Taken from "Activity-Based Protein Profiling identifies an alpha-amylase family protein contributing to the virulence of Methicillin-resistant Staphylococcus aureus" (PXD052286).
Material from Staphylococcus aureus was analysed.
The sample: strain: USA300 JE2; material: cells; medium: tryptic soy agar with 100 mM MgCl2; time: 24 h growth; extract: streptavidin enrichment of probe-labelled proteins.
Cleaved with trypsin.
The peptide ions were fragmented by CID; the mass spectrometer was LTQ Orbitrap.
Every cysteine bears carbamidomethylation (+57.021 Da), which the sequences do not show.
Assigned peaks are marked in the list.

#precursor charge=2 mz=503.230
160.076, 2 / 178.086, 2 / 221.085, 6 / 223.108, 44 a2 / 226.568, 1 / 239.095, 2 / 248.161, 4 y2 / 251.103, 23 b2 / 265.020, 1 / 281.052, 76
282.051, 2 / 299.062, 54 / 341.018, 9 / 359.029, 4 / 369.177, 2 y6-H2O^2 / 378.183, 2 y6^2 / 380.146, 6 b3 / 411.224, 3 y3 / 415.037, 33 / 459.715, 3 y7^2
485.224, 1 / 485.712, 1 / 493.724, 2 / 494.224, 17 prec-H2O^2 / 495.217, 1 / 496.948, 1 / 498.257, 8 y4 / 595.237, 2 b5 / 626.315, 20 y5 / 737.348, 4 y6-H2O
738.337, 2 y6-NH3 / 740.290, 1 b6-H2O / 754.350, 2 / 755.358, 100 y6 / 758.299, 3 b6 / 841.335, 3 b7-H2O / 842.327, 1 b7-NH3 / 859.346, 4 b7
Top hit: SYEQSYTK
Probability correct: 0.99
Modifications: none
Chemical formula: C44H64N10O17
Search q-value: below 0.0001
Protein: UDP-N-acetylglucosamine--N-acetylmuramyl-(pentapeptide) pyrophosphoryl-undecaprenol N-acetylglucosamine transferase (murG, P65481)